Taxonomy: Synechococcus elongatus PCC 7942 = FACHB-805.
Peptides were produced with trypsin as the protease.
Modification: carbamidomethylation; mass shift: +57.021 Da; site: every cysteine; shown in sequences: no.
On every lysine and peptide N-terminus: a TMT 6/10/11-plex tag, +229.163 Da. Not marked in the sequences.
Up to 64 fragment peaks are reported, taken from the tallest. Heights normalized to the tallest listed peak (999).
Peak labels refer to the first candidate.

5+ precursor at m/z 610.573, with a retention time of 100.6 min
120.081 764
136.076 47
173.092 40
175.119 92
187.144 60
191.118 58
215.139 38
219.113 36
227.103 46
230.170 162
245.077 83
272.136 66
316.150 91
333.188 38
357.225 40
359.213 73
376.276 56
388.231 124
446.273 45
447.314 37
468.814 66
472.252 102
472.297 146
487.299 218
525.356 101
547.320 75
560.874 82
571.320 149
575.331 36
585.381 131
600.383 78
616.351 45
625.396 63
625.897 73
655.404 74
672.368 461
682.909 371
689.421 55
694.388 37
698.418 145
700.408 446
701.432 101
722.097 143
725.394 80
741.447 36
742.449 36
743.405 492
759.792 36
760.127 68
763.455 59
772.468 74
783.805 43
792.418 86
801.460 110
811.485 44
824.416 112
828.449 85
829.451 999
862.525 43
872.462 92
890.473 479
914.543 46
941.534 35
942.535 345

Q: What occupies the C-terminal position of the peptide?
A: The residue is arginine (R).

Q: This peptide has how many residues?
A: The peptide has 24 residues.

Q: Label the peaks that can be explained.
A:
175.12 → y_1 +R
388.23 → y_3 +VN
487.30 → y_4 +V
600.38 → y_5 +L
701.43 → y_6 +T
772.47 → y_7 +A
468.81 → b_7^2
525.36 → b_8^2 +I
560.87 → b_9^2 +A
625.40 → b_10^2 +E
682.91 → b_11^2 +D
655.40 → b_14^3 +IEK
698.42 → b_15^3 +E
722.10 → b_16^3 +A
759.79 → b_17^3 +L
272.14 → y_2-NH3
616.35 → internal EKE
230.17 → tag ion
625.90 → b_10^2 13C
760.13 → b_17^3 13C

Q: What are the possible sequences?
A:
- AGRPLVIIAEDIEKEALATLVVNR (prob. 0.99)
Probable second peptide in the scan: EILDEIFATVRPEA (3+), giving y_3 316.15, y_4 472.25, b_2 472.30, y_5 571.32, b_3 585.38, y_6 672.37, b_4 700.41, y_7 743.41, b_5 829.45, y_8 890.47, b_6 942.54